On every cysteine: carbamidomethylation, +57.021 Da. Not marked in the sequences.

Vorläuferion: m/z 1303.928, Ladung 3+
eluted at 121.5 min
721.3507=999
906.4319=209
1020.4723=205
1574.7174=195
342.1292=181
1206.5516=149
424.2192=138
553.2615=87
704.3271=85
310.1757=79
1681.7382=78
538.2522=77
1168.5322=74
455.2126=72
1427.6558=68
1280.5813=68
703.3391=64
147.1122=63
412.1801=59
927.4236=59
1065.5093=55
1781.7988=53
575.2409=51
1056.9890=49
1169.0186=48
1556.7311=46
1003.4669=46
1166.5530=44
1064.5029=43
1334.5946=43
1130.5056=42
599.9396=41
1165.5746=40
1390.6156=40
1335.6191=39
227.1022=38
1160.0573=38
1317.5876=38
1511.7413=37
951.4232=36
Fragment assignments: 721.3507 is y6 | 906.4319 is y8 | 1020.4723 is y9 | 1574.7174 is b13 | 342.1292 is PED internal | 1206.5516 is y10 | 424.2192 is y3 | 553.2615 is y4 | 704.3271 is y6-17 | 310.1757 is y2 | 1681.7382 is y13 | 1168.5322 is y19^2 | 455.2126 is PEDI internal | 1427.6558 is b12 | 1280.5813 is b11 | 703.3391 is y6-18 | 147.1122 is y1 | 412.1801 is PAEN internal | 1065.5093 is b9 M+1 | 575.2409 is VEW[Dioxidation]Q internal | 1056.9890 is b18-17^2 | 1556.7311 is b13-18 | 1064.5029 is b9 | 1334.5946 is y11 | 1165.5746 is b10 | 227.1022 is b2-17 | 1317.5876 is y11-17 | 951.4232 is b8
Best hit: DKVSLTCM[Oxidation]ITDFFPEDITVEW[Dioxidation]QWNGQPAENYK
ID confidence: 0.85
Explained intensity: 86%
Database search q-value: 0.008
Measured neutral mass: 3908.762 Da

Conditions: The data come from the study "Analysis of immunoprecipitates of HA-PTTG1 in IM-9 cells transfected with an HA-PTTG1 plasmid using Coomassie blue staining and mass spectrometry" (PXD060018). Sampled organism(s): Homo sapiens. Sample conditions: strain: IM-9; material: cells; genotype: overexpression of HA-PTTG1; treatment: anti-HA immunoprecipitation (bait HA-PTTG1); extract: anti-HA agarose immunoprecipitate, SDS-PAGE gel bands. enzyme=trypsin. Recorded with HCD fragmentation (instrument: LTQ Orbitrap).